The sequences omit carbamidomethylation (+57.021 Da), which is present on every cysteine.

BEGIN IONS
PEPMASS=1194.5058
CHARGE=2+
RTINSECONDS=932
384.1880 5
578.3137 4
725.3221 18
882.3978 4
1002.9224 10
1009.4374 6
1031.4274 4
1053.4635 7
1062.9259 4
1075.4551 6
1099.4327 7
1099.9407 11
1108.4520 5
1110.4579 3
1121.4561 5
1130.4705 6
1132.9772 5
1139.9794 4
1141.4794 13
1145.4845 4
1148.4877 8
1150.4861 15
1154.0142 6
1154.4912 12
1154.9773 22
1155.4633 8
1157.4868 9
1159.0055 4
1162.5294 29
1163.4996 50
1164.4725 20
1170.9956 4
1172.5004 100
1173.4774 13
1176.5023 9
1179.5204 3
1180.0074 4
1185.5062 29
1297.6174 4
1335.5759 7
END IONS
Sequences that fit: {"APNTPASGANGDGSMSQTQSGSTVK, carrying a calcium ion in place of two protons (+37.947 Da) at an undetermined site": 0.40, "another sequence or form": 0.60}
Observed mass: 2386.997 Da
Ion assignments:
* 384.1880 = b4
* 578.3137 = y6
* 1002.9224 = y21^2
* 1110.4579 = y23^2
* 1150.4861 = y24-NH3^2
* 1159.0055 = y24^2
* 1185.5062 = p-H2O^2
* 1297.6174 = y13

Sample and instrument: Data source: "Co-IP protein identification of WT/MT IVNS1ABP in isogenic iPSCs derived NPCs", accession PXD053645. The sample was prepared from Homo sapiens. IVNS1ABP co-immunoprecipitation from NPC lysates; EasyPep reduction, alkylation, digestion and cleanup; EASY-nLC 1200 C18 nano-LC, 30 min gradient, Orbitrap Exploris 480 positive mode HCD MS/MS; Proteome Discoverer 2.5. Conditions of this sample: material: iPSC-derived neural progenitor cells; extract: IVNS1ABP antibody co-immunoprecipitation. The protease here was trypsin. These are HCD spectra.